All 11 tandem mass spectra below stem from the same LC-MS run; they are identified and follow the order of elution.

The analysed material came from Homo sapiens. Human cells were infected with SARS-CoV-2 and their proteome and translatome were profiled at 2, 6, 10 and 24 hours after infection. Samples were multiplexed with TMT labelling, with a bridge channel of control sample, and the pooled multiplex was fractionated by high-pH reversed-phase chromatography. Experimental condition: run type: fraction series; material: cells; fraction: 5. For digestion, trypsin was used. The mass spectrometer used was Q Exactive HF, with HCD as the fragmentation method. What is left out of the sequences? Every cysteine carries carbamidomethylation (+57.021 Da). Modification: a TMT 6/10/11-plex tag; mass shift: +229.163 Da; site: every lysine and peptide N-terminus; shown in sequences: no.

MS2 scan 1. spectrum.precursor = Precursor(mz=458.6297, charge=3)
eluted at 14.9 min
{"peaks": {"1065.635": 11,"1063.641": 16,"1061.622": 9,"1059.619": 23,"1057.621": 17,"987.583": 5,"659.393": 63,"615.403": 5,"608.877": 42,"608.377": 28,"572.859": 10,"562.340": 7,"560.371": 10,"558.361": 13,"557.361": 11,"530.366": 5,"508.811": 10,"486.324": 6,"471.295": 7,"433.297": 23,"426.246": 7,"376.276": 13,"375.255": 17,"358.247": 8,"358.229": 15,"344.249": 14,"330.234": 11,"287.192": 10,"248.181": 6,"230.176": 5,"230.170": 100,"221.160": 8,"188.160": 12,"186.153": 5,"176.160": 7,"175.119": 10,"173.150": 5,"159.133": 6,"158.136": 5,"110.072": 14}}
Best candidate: GAKPEGK
Certainty: 99%
Bonds covered: 6 of 6 | Residues whose order the peaks leave open: none
Fragment matches:
230.170  intact tag
659.393  y_4
433.297  y_2
358.229  b_2
376.276  y_1
330.234  a_2
287.192  b_1
358.247  b_3^2+
471.295  b_5^2+
562.340  y_3

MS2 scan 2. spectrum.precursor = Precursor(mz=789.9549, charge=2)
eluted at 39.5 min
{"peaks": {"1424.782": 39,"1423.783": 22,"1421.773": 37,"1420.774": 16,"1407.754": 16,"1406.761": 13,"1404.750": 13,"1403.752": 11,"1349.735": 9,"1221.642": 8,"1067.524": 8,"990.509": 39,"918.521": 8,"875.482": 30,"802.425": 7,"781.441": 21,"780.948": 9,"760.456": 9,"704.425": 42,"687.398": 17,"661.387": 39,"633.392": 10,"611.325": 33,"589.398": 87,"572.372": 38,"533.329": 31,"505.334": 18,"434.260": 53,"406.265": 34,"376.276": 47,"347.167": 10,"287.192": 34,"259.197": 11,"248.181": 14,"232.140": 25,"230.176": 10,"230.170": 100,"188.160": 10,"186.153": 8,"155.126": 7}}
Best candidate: GFVQVDDGRK
Certainty: 99%
Bonds covered: 8 of 9 | Residues whose order the peaks leave open: G8-R9
Fragment matches:
230.170  intact tag
589.398  y_3
434.260  b_2
376.276  y_1
704.425  y_4
661.387  b_4
990.509  b_7
572.372  y_3-NH3
406.265  a_2
287.192  b_1
533.329  b_3
875.482  b_6
781.441  precursor-NH3^2+
505.334  a_3
687.398  y_4-NH3
259.197  a_1
633.392  a_4
760.456  b_5
780.948  precursor-H2O^2+
918.521  y_6
802.425  y_5-NH3

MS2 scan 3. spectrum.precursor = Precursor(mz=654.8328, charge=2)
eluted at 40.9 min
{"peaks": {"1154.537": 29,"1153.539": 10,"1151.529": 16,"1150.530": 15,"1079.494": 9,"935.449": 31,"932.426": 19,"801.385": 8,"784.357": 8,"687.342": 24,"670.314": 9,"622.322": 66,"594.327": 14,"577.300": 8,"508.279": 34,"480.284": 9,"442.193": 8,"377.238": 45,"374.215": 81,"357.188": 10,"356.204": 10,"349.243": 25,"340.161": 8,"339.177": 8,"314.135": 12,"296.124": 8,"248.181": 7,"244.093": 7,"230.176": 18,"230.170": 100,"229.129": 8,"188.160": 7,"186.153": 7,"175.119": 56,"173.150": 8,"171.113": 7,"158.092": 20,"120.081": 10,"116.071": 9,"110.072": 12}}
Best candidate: FMNPTDQAR
Certainty: 99%
Bonds covered: 5 of 8 | Residues whose order the peaks leave open: P4-D6, Q7-A8
Fragment matches:
230.170  intact tag
374.215  y_3
622.322  b_3
175.119  y_1
377.238  b_1
508.279  b_2
935.449  b_6
349.243  a_1
687.342  y_6
158.092  y_1-NH3
932.426  y_8
594.327  a_3
314.135  int(PTD)
120.081  imm(F)
356.204  y_3-H2O
357.188  y_3-NH3
480.284  a_2
670.314  y_6-NH3
801.385  y_7
784.357  y_7-NH3
296.124  int(PTD-H2O)
442.193  int(PTDQ)
229.129  y_2-NH3
244.093  int(DQ)

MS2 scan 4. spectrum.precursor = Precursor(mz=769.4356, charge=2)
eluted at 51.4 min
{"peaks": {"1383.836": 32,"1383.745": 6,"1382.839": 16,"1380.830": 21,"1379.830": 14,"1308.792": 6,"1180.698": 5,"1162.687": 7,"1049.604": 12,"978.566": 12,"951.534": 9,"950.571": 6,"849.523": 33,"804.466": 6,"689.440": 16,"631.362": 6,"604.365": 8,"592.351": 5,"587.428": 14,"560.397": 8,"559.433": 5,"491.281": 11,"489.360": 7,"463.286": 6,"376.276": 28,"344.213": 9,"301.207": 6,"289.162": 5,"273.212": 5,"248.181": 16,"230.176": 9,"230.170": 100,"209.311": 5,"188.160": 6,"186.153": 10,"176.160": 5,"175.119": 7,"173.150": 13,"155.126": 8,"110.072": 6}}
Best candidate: AGTATLAMSEK
Certainty: 90%
Bonds covered: 4 of 10 | Residues whose order the peaks leave open: G2-T5, L6-M8, S9-E10
Fragment matches:
230.170  intact tag
376.276  y_1
631.362  b_5
301.207  b_1
273.212  a_1
592.351  y_3
Further peaks fit a co-eluting peptide: KFDEALK, charge 2, m/z 769.48; its peaks: y_2 489.360, y_3 560.397, y_4 689.440, y_5 804.466, b_3 849.523, y_6 951.534, b_4 978.566, b_5 1049.604, b_6 1162.687

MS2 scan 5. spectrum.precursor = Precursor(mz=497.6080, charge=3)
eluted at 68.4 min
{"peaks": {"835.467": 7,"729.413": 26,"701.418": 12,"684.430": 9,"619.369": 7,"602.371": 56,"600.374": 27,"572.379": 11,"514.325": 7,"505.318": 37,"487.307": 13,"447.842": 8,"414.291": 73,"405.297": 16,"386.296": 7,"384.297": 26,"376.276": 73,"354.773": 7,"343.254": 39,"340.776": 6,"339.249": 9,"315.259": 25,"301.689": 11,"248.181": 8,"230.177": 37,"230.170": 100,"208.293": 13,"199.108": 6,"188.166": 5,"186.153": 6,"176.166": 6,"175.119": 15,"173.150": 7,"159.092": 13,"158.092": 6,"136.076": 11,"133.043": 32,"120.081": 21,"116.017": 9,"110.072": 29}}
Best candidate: IAWECPEK
Certainty: 99%
Bonds covered: 7 of 7 | Residues whose order the peaks leave open: none
Fragment matches:
230.170  intact tag
376.276  y_1
414.291  b_2
602.371  y_3
343.254  b_1
505.318  y_2
133.043  imm(C(cam))
600.374  b_3
729.413  b_4
315.259  a_1
159.092  imm(W)
487.307  y_2-H2O
701.418  a_4
572.379  a_3
301.689  y_3^2+
386.296  a_2

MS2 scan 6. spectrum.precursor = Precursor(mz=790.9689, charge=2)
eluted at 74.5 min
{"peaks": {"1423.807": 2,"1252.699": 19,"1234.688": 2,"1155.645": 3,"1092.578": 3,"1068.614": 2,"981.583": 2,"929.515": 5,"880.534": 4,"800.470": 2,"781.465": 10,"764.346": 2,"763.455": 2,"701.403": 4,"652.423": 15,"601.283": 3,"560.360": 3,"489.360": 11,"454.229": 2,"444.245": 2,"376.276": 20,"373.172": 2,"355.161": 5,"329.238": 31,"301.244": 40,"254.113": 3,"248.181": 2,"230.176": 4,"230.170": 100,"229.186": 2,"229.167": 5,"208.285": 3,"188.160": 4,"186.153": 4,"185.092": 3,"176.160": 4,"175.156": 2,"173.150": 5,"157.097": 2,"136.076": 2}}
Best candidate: VPSSTVEYLK
Certainty: 99%
Bonds covered: 9 of 9 | Residues whose order the peaks leave open: none
Fragment matches:
230.170  intact tag
301.244  a_1
329.238  b_1
376.276  y_1
1252.699  y_9
652.423  y_3
489.360  y_2
781.465  y_4
929.515  b_7
880.534  y_5
701.403  b_5
185.092  int(PS)
601.283  int(PSSTVE)
1092.578  b_8
1155.645  y_8
373.172  int(PSST)
1234.688  y_9-H2O
1068.614  y_7
800.470  b_6
981.583  y_6
136.076  imm(Y)
157.097  int(PS-CO)
763.455  y_4-H2O

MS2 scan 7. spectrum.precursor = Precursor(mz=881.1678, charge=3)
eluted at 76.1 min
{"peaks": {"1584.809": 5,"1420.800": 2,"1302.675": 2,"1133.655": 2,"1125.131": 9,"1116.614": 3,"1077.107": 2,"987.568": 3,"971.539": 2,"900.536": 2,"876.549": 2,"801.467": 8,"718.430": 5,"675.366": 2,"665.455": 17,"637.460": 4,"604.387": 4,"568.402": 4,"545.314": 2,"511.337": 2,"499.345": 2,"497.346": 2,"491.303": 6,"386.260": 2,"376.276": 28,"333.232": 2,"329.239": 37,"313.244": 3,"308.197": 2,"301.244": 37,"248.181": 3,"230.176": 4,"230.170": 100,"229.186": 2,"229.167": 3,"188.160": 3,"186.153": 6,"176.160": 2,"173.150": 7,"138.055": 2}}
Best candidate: VPPIKPNAGEESVM[Oxidation]NLDK
Certainty: 90%
Bonds covered: 6 of 17 | Residues whose order the peaks leave open: P2-K5, P6-M14
Fragment matches:
230.170  intact tag
329.239  b_1
301.244  a_1
376.276  y_1
665.455  int(PPIK)
801.467  y_5-CH4SO
491.303  y_2
718.430  y_4
1584.809  y_13-CH4SO
568.402  int(PIK)
604.387  y_3
987.568  y_7-CH4SO
1116.614  y_8-CH4SO
1302.675  y_10-CH4SO
876.549  int(PPIKPN)
497.346  b_5^2+
900.536  y_6-CH4SO
308.197  int(PPI)

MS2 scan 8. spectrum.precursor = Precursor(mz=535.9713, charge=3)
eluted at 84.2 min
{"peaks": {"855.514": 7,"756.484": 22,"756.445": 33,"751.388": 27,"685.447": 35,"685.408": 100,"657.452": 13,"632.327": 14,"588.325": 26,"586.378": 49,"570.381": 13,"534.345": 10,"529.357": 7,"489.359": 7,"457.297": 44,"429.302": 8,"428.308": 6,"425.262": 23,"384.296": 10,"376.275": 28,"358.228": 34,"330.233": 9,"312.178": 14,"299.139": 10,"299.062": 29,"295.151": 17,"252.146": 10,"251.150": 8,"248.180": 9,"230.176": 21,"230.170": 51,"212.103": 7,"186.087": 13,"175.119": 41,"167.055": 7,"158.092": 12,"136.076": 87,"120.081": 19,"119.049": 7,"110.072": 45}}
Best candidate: QVLDAVYYLHR
Certainty: 99%
Bonds covered: 10 of 10 | Residues whose order the peaks leave open: none
Fragment matches:
685.408  b_4
136.076  imm(Y)
230.170  intact tag
110.072  imm(H)
457.297  b_2
175.119  y_1
358.228  b_1
756.445  b_5
751.388  y_5
588.325  y_4
425.262  y_3
295.151  y_2-NH3
312.178  y_2
570.381  b_3
158.092  y_1-NH3
330.233  a_1
251.150  int(LH)
429.302  a_2
855.514  b_6

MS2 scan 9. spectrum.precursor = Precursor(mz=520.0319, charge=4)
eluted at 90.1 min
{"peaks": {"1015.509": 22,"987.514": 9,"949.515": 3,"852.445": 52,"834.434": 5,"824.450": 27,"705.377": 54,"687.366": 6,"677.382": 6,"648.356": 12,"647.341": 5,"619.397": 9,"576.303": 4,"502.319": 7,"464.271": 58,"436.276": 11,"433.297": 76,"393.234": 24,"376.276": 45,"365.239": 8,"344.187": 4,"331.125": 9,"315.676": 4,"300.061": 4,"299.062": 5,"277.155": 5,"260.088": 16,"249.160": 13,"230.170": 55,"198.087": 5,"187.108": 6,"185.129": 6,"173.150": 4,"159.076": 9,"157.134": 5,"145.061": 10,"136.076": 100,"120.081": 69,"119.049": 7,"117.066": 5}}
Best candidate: YAPSGFYIASGDVSGK
Certainty: 99%
Bonds covered: 10 of 15 | Residues whose order the peaks leave open: P3-S4, A9-D12, V13-S14
Fragment matches:
136.076  imm(Y)
433.297  y_2
120.081  imm(F)
464.271  b_2
230.170  intact tag
705.377  b_5
852.445  b_6
376.276  y_1
824.450  a_6
393.234  b_1
1015.509  b_7
260.088  int(SGD)
249.160  int(YI-CO)
648.356  b_4
436.276  a_2
145.061  int(SG)
619.397  y_4
331.125  int(ASGD)
159.076  int(AS)
987.514  a_7
365.239  a_1
502.319  y_3-H2O
187.108  int(VS)
185.129  int(IA)
687.366  b_5-H2O
677.382  a_5
834.434  b_6-H2O
117.066  int(SG-CO)
157.134  int(IA-CO)
277.155  int(YI)
949.515  y_8

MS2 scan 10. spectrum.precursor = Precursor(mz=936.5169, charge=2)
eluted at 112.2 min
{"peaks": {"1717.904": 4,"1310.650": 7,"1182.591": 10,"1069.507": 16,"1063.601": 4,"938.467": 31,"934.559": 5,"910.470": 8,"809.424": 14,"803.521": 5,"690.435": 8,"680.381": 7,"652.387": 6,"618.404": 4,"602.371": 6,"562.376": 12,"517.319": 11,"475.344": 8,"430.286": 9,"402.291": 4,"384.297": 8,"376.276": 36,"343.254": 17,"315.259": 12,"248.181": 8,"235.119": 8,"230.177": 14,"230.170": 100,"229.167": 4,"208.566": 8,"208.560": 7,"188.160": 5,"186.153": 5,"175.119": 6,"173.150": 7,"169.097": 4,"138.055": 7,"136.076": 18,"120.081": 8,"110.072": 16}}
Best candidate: LSSYEEMLQSVK
Certainty: 99%
Bonds covered: 11 of 11 | Residues whose order the peaks leave open: none
Fragment matches:
230.170  intact tag
376.276  y_1
938.467  b_6
136.076  imm(Y)
343.254  b_1
1069.507  b_7
809.424  b_5
562.376  y_3
315.259  a_1
517.319  b_3
1182.591  b_8
430.286  b_2
475.344  y_2
690.435  y_4
910.470  a_6
680.381  b_4
1310.650  b_9
652.387  a_4
803.521  y_5
934.559  y_6
1063.601  y_7
402.291  a_2

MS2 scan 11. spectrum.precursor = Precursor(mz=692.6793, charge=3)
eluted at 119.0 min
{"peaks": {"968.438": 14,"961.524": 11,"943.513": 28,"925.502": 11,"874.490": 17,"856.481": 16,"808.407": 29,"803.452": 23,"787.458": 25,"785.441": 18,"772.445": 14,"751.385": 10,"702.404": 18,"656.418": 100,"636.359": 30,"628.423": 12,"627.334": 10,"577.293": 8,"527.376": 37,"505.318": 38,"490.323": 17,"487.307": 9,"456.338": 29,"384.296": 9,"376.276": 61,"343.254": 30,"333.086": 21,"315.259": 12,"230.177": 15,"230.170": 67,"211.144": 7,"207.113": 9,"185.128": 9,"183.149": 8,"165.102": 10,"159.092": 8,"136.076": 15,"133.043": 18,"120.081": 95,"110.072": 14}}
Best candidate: LLAEMSSFCGDMEK
Certainty: 99%
Bonds covered: 13 of 13 | Residues whose order the peaks leave open: none
Fragment matches:
656.418  b_4
120.081  imm(F)
230.170  intact tag
376.276  y_1
505.318  y_2
527.376  b_3
636.359  y_3
343.254  b_1
456.338  b_2
808.407  y_5
943.513  b_7-H2O
787.458  b_5
333.086  int(CGD)
133.043  imm(C(cam))
874.490  b_6
856.481  b_6-H2O
968.438  y_6
315.259  a_1
628.423  a_4
961.524  b_7
751.385  y_4
487.307  y_2-H2O
185.128  int(LA)